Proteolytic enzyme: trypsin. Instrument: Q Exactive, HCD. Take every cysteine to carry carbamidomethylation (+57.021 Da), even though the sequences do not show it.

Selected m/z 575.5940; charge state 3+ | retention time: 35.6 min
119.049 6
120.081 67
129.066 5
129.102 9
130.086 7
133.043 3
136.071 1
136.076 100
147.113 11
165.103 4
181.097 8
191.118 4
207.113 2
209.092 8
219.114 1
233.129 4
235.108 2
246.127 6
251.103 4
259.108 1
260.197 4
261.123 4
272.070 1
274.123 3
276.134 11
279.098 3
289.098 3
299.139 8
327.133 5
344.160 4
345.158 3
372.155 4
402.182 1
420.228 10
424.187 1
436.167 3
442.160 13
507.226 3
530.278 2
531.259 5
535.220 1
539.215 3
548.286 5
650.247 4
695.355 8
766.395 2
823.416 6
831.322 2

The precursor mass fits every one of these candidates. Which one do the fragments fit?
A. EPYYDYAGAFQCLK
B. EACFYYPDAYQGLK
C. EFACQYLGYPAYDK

Candidate A: EPYYDYAGAFQCLK.

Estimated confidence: confident, 99%
Matched peaks: 147.113 = y_1 | 260.197 = y_2 | 420.228 = y_3 | 548.286 = y_4 | 695.355 = y_5 | 766.395 = y_6 | 823.416 = y_7 | 831.322 = b_6 | 129.102 = y_1-18 | 130.086 = y_1-17 | 530.278 = y_4-18 | 531.259 = y_4-17 | 209.092 = b_2-18 | 372.155 = b_3-18 | 535.220 = b_4-18 | 650.247 = b_5-18 | 129.066 = internal AG | 191.118 = internal AF-28 | 207.113 = internal YA-28 | 219.114 = internal AF | 233.129 = internal PY-28 | 235.108 = internal YA | 246.127 = internal CL-28 | 251.103 = internal YD-28 | 261.123 = internal PY | 274.123 = internal CL | 276.134 = internal FQ | 279.098 = internal YD | 289.098 = internal QC | 299.139 = internal YY-28 | 327.133 = internal YY | 402.182 = internal QCL | 424.187 = internal PYY | 436.167 = internal FQC | 442.160 = internal YYD | 539.215 = internal PYYD | 120.081 = F immonium | 133.043 = C(cam) immonium | 136.076 = Y immonium